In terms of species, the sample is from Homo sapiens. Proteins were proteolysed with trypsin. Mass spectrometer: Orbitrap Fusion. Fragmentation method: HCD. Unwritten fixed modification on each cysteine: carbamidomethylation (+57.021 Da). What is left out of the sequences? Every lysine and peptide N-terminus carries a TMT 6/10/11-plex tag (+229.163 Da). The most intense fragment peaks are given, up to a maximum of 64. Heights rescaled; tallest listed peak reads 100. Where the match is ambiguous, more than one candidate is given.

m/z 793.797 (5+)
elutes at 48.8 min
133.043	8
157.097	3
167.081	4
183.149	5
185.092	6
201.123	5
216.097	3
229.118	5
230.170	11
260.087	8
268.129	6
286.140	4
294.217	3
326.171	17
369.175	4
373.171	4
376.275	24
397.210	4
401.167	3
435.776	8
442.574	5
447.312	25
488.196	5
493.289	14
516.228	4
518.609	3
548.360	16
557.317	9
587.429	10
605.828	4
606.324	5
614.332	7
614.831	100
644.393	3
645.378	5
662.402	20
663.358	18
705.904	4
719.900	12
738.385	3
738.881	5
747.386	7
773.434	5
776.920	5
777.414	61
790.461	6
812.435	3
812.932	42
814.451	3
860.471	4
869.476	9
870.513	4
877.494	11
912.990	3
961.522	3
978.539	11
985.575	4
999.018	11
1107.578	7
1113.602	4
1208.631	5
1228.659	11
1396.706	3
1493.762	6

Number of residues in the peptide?
The peptide is 31 residues long.

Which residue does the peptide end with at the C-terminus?
Lysine [K].

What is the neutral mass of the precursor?
3963.949 Da, the result of (m/z minus 1.00728) times 5.

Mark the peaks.
133.043: imm. C(cam), 157.097: int. PS-CO, 167.081: int. PS-H2O, 185.092: int. PS, 201.123: int. LS, 216.097: int. SQ, 229.118: int. ID, 230.170: whole tag, 260.087: int. SGD, 286.140: int. GDL, 294.217: b1++, 326.171: int. DPI, 373.171: int. LSGD, 376.275: y1, 397.210: int. PIDA, 401.167: int. GDLD, 435.776: b4++, 447.312: y2, 493.289: b5++, 516.228: int. PSTTE, 548.360: y3, 557.317: b6++, 587.429: b1, 605.828: b7-H2O++, 606.324: b7-NH3++, 614.831: b7++, 644.393: y4-H2O, 645.378: y4-NH3, 662.402: y4, 663.358: b8++, 719.900: b9++, 738.385: y12-H2O++, 738.881: y12-H2O++ isotope, 747.386: y12++, 773.434: y5-NH3, 777.414: b10++, 790.461: y5, 812.932: b11++, 860.471: y6-NH3, 869.476: b12++, 877.494: y6, 912.990: b13++, 961.522: y7-NH3, 978.539: y7, 985.575: b5, 999.018: b15++, 1107.578: y8, 1208.631: y9, 1228.659: b7, 1396.706: y11, 1493.762: y12

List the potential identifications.
KPADDQDPIDALSGDLDSCPSTTETSQNTAK, almost certain